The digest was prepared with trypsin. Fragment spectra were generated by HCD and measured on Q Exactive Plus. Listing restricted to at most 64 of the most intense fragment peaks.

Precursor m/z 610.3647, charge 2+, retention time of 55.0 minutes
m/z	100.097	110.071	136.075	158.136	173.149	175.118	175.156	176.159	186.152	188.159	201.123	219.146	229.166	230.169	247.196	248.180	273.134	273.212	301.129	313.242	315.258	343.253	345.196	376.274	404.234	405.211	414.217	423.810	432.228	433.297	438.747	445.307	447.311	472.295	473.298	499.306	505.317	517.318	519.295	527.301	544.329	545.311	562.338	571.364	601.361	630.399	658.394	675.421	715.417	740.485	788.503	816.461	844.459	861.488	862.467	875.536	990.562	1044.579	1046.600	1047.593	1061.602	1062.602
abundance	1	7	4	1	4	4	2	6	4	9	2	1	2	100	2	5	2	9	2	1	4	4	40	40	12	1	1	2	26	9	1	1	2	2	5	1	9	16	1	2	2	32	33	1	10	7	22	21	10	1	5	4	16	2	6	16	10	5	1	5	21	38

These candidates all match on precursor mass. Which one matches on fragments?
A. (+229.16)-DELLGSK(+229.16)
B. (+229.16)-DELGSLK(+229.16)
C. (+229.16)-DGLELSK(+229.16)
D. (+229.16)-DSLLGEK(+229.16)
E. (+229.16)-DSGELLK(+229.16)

D, that is, (+229.16)-DSLLGEK(+229.16).

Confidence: almost certain, 99%
Ion assignments: 230.169 intact tag, 345.196 b1, 376.274 y1, 562.338 y3, 545.311 b3, 432.228 b2, 658.394 b4, 675.421 y4, 517.318 a3, 875.536 y6, 844.459 b6, 404.234 a2, 601.361 prec-H2O^2, 715.417 b5, 505.317 y2, 630.399 a4, 788.503 y5, 816.461 a6, 527.301 b3-H2O, 544.329 y3-H2O, 201.123 internal SL, 414.217 b2-H2O